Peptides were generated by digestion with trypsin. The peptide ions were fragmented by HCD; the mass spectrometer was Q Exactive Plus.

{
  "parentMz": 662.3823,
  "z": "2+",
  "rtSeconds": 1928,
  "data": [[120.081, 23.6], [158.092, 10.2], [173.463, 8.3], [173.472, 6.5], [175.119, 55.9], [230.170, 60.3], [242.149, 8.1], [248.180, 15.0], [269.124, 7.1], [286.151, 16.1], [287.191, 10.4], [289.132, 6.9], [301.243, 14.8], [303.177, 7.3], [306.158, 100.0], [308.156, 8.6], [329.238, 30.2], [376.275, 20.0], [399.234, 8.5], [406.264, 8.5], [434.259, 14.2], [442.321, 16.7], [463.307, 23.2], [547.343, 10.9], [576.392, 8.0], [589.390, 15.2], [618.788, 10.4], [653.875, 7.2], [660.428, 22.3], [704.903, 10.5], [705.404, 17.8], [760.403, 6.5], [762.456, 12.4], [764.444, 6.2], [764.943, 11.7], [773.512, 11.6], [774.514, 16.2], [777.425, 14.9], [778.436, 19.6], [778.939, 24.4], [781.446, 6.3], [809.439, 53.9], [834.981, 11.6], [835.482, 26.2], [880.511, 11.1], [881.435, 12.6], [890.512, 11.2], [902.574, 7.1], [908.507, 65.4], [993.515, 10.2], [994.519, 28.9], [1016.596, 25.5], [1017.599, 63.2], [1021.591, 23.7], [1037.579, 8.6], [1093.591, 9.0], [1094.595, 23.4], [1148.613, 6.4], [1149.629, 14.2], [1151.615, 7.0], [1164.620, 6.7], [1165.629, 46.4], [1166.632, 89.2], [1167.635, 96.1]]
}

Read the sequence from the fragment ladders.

Precursor (2+) at m/z 662.3823: neutral mass 1322.750 Da.

In the y series, reading runs from the C-terminus and begins at water plus a proton (19.018):
y1 175.119: +156.101 = R
y2 303.177: +128.058 = Q
y 777.425: +474.248 = a gap (residues unknown)
y 890.512: +113.087 = L/I
y 1037.579: +147.067 = F
Last y -> MH+ (whole peptide): 286.18 = G with the terminal +229.16

The b series is read from the N-terminus and starts from a proton (1.007):
b1 287.191: +286.184 = G with the terminal +229.16
b2 434.259: +147.068 = F
b3 547.343: +113.084 = L/I
b5 809.439: +262.096 = a gap that fits D + F, or M + M (order open)
b6 908.507: +99.068 = V
b7 1021.591: +113.084 = L/I
(MH+ - H2O) less the final b ion: 284.16 = a gap that fits Q + R (order open)

Sequence with mass gaps: (tmt)-GFL[gap 262.096]VLQR. L = Leu or Ile.

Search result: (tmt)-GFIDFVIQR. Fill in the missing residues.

Gap 262.096 -> DF (262.095)
Peptide mass: 1322.755 Da (calculated).

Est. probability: 0.99
Fragment ions: b6 = 908.507, cleaved tag = 230.170, y1 = 175.119, b5 = 809.439, b7 = 1021.591, Imm-F = 120.081, y2-NH3 = 286.151, y6 = 777.425, b2 = 434.259, y7 = 890.512, a6 = 880.511, b3 = 547.343, b1 = 287.191, y1-NH3 = 158.092, y8 = 1037.579, y3-NH3 = 399.234, a2 = 406.264, y2 = 303.177, prec-NH3(2+) = 653.875, y6-NH3 = 760.403, a5 = 781.446
Likely also present: (tmt)-VLFALQDMR/2 at m/z 661.38, with y2 = 306.158, b2 = 442.321, b3 = 589.390, b4 = 660.428, b5 = 773.512, y8 = 993.515, b7 = 1016.596